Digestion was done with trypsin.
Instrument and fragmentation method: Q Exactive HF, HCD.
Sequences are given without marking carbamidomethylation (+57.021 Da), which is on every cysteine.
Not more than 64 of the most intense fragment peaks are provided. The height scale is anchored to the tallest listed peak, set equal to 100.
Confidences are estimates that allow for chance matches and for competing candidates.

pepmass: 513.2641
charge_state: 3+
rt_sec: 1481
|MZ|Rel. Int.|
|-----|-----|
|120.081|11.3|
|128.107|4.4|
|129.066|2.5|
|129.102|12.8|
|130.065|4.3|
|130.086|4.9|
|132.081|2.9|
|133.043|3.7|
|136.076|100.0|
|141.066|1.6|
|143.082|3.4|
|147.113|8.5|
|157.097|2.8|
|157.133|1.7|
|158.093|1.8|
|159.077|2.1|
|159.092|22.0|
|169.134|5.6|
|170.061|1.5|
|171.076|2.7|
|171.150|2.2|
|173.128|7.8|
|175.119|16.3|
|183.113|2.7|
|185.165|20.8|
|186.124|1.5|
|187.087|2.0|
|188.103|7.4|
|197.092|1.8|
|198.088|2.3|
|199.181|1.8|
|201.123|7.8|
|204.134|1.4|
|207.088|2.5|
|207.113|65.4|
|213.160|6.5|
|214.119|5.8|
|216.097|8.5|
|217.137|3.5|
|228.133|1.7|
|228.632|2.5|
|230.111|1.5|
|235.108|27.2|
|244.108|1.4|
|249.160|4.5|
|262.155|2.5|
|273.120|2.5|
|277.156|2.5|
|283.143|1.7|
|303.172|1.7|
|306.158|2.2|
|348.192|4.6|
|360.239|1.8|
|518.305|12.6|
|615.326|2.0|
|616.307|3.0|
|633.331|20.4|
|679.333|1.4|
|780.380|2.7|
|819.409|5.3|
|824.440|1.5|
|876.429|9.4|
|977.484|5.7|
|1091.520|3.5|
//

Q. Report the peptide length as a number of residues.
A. It has 14 residues.

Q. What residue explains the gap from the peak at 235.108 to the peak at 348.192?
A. The match is leucine or isoleucine (L/I): gap 113.084, residue mass 113.084.

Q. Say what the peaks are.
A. {"y1": 175.119, "y3": 360.239, "y5": 518.305, "y6": 633.331, "y7": 819.409, "y8": 876.429, "y9": 977.484, "y10": 1091.520, "b2": 235.108, "b3": 348.192, "y1-NH3": 158.093, "y6-H2O": 615.326, "y6-NH3": 616.307, "a2": 207.113, "int(TG-H2O)": 141.066, "int(TG)": 159.077, "int(LV-CO)": 185.165, "int(GK)": 186.124, "int(NT-CO)": 188.103, "int(NT-H2O)": 198.088, "int(LV)": 213.160, "int(VN)": 214.119, "int(NT)": 216.097, "int(GW)": 244.108, "int(YL-CO)": 249.160, "int(NTG)": 273.120, "int(YL)": 277.156, "immonium Y": 136.076, "immonium W": 159.092}

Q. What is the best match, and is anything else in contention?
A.
#1 AYLVNTGWN(+0.98)GTGKR (very high, 99%)

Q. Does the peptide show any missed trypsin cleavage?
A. Yes: after K13 (1 in all).

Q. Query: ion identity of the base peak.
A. The signal at m/z 136.076 corresponds to immonium Y, namely the immonium ion of tyrosine.